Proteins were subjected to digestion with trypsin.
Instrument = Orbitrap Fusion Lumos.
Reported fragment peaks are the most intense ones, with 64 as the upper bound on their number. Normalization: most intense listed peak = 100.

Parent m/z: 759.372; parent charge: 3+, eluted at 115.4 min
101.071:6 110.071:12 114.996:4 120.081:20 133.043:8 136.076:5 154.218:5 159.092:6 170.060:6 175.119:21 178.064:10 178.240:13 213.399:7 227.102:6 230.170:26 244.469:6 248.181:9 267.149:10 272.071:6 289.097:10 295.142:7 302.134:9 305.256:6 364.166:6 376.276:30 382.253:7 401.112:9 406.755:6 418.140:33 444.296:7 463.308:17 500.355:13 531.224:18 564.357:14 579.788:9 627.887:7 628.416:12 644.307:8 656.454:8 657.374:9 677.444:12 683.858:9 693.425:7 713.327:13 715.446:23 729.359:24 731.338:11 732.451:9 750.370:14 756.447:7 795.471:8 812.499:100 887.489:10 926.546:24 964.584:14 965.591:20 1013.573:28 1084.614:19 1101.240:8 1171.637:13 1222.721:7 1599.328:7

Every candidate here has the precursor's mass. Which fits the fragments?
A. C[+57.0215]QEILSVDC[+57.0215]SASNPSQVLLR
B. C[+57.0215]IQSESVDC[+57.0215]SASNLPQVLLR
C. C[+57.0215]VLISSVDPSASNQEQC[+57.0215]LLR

It is A, C[+57.0215]QEILSVDC[+57.0215]SASNPSQVLLR.

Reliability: firm
Interpreted peaks: 101.071 imm Q; 133.043 a1; 175.119 y1; 272.071 b2-NH3; 289.097 b2; 302.134 internal-SVD; 401.112 b3-NH3; 406.755 y7^2; 418.140 b3; 500.355 y4; 531.224 b4; 628.416 y5; 644.307 b5; 713.327 b6-H2O; 715.446 y6; 731.338 b6; 795.471 y7-NH3; 812.499 y7; 926.546 y8; 1013.573 y9; 1084.614 y10; 1171.637 y11